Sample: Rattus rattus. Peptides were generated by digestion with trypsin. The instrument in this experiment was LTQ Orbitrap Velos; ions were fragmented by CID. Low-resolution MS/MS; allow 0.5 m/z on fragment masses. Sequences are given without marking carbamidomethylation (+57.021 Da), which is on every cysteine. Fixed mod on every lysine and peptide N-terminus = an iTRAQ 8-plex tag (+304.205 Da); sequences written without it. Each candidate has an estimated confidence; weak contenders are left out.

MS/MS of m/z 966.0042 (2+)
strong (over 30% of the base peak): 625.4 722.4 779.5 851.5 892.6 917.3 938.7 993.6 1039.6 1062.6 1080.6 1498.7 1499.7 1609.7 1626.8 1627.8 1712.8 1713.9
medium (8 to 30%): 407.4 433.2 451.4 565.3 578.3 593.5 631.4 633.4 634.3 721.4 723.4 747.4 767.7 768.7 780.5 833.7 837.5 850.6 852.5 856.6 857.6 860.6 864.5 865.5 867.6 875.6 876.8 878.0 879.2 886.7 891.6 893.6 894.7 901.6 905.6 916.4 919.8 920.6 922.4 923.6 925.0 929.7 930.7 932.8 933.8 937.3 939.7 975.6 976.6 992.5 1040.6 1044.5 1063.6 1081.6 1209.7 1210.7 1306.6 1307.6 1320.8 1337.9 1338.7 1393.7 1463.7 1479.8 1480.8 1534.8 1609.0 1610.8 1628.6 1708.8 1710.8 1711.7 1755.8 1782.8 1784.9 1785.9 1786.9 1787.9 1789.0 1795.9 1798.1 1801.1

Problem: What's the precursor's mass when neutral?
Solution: 1929.994 Da, obtained as 2 × (m/z − 1.00728).

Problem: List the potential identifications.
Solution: QCEGITSPESSK
Confidence: 99%

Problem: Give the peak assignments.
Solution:
y5	851.5
b5	892.6
y6	938.7
y7	1039.6
b7	1080.6
b3	722.4
b7-H2O	1062.6
b4	779.5
b6	993.6
y3	625.4
y11	1498.7
y11 M+1	1499.7
b1	433.2
y5 M+1	852.5
b5 M+1	893.6
a5	864.5
y7 M+1	1040.6
y6 M+1	939.7
b9	1306.6
y9	1209.7
b7 M+1	1081.6
y1	451.4
b9 M+1	1307.6
b6-H2O	975.6
b4 M+1	780.5
b3 M+1	723.4
y10	1338.7
y6-H2O	920.6
y9 M+1	1210.7
b10	1393.7
a2	565.3
b2	593.5
b11-NH3	1463.7

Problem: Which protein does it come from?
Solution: Protein phosphatase methylesterase 1 (Ppme1, Q4FZT2, Rattus norvegicus), residues 237 to 248.